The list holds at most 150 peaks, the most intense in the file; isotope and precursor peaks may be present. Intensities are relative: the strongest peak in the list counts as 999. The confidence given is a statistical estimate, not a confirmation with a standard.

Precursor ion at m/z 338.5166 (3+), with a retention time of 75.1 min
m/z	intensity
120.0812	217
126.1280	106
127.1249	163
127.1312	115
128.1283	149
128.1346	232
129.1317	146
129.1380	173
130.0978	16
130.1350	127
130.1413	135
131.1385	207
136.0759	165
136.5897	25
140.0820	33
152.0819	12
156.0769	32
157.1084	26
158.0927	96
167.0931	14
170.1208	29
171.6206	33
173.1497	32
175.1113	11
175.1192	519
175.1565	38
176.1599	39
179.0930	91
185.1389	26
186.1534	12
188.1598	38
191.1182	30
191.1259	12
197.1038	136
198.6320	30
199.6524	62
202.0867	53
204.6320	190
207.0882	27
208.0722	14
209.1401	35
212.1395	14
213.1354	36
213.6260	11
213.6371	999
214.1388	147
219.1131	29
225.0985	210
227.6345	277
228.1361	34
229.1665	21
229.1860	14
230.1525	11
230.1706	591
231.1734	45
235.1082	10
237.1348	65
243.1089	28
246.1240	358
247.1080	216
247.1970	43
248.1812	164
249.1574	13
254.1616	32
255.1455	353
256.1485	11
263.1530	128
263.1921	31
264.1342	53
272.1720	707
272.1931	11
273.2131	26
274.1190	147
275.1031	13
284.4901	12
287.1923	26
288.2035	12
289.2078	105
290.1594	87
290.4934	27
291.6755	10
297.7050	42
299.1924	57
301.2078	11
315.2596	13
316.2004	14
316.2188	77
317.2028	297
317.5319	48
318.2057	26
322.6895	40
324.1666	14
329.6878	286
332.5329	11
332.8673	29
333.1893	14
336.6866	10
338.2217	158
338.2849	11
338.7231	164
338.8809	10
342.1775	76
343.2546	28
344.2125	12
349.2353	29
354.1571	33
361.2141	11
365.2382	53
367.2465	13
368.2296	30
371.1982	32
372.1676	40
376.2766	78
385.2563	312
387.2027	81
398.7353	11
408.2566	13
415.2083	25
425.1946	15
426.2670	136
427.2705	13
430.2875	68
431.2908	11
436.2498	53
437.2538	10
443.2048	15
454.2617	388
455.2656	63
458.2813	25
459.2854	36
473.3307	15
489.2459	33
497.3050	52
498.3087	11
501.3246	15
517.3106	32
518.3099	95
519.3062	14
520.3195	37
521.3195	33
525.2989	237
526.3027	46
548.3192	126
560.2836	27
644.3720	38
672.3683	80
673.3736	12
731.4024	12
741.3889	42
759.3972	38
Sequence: [TMT6plex]-SHAFSHV [99%]
PTMs: a TMT 6/10/11-plex tag on the N-terminus | Elemental formula: C43[13C]4H69N12[15N]O12 | Calculated mass: 1012.5293 Da | Mass error: -1.3 ppm | Intensity explained: 41% | Bonds covered: 5 of 6 | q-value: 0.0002 | Source protein: PDZ and LIM domain protein 7 (PDLIM7, Q9NR12) | Taxon: Homo sapiens | Neutral mass: 1012.528 Da | Residues whose order the peaks leave open: H6-V7
Identified fragments:
120.0812 → Imm-F
126.1280 → reporter ion
127.1249 → reporter ion
127.1312 → reporter ion
128.1283 → reporter ion
128.1346 → reporter ion
129.1317 → reporter ion
129.1380 → reporter ion
130.1350 → reporter ion
130.1413 → reporter ion
131.1385 → reporter ion
227.6345 → b2++
228.1361 → b2++ 13C
230.1706 → cleaved tag
231.1734 → cleaved tag 13C
237.1348 → y2-H2O
255.1455 → y2
256.1485 → y2 13C
263.1530 → b3++
289.2078 → a1
317.2028 → b1
318.2057 → b1 13C
324.1666 → y3-H2O
336.6866 → b4++
342.1775 → y3
354.1571 → int(FSH-H2O)
371.1982 → b5-H2O++
372.1676 → int(FSH)
426.2670 → a2
427.2705 → a2 13C
436.2498 → b2-H2O
437.2538 → b2-H2O 13C
443.2048 → int(HAFS)
454.2617 → b2
455.2656 → b2 13C
489.2459 → y4
497.3050 → a3
498.3087 → a3 13C
525.2989 → b3
526.3027 → b3 13C
560.2836 → y5
644.3720 → a4
672.3683 → b4
673.3736 → b4 13C
731.4024 → a5
741.3889 → b5-H2O
759.3972 → b5

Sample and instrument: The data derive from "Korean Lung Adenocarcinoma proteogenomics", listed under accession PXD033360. organism=Homo sapiens. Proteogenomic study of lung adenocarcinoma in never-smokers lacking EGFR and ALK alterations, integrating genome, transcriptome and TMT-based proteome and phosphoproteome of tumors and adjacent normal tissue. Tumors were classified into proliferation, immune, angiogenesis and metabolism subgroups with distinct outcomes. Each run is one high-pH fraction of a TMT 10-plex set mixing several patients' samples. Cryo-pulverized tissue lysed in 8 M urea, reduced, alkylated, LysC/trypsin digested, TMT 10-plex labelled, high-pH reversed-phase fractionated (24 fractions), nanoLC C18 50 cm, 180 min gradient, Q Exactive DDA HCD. Experimental condition: material: lung tissue; clinical group: never-smoker lung adenocarcinoma without EGFR or ALK alteration; extract: tryptic peptides, high-pH reversed-phase fraction, global proteome; fraction: 1. Protease used: trypsin. The peptide ions were fragmented by HCD; the mass spectrometer was Q Exactive.